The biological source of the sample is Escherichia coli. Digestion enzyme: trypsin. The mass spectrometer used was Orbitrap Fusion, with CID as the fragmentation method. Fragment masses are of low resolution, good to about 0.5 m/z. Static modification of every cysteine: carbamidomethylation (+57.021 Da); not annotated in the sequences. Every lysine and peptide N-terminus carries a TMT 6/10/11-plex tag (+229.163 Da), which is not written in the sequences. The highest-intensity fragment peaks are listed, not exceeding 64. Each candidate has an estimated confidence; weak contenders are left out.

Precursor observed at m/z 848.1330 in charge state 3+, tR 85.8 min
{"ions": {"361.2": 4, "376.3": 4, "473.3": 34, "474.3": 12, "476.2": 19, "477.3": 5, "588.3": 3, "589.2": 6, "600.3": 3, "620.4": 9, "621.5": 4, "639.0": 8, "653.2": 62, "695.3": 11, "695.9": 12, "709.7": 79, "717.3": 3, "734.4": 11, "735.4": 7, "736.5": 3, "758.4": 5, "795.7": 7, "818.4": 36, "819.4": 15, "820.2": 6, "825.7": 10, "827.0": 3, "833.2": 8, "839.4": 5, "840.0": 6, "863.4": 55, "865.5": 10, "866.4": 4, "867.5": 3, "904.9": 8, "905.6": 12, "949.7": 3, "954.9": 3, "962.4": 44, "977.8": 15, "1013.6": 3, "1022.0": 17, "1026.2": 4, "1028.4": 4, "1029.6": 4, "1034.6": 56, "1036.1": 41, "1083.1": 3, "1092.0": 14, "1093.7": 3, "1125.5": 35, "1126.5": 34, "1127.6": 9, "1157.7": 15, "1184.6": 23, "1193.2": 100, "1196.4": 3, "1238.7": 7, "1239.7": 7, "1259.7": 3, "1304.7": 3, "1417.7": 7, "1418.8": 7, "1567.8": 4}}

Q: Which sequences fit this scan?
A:
  MDIGGDKELPYMNFPK 99%

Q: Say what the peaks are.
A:
| m/z | ion |
|---|---|
| 376.3 | y1 |
| 473.3 | y2 |
| 620.4 | y3 |
| 734.4 | y4 |
| 865.5 | y5 |
| 1028.4 | y6 |
| 1125.5 | y7 |
| 1238.7 | y8 |
| 863.4 | y10^2 |
| 977.8 | y13^2 |
| 1092.0 | y15^2 |
| 361.2 | b1 |
| 476.2 | b2 |
| 589.2 | b3 |
| 818.4 | b6 |
| 588.3 | b7^2 |
| 1304.7 | b8 |
| 653.2 | b8^2 |
| 1417.7 | b9 |
| 709.7 | b9^2 |
| 758.4 | b10^2 |
| 839.4 | b11^2 |
| 904.9 | b12^2 |
| 962.4 | b13^2 |
| 717.3 | y4-NH3 |
| 1157.7 | b7-H2O |
| 474.3 | y2+i |
| 477.3 | b2+i |
| 621.5 | y3+i |
| 819.4 | b6+i |
| 866.4 | y5+i |
| 1239.7 | y8+i |
| 1418.8 | b9+i |

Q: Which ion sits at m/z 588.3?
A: m/z 588.3 is assigned as b7^2, that is, the first 7 residues (MDIGGDK), charge 2+.

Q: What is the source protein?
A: Phosphoenolpyruvate-protein phosphotransferase (ptsI, P08839), residues 334 to 349.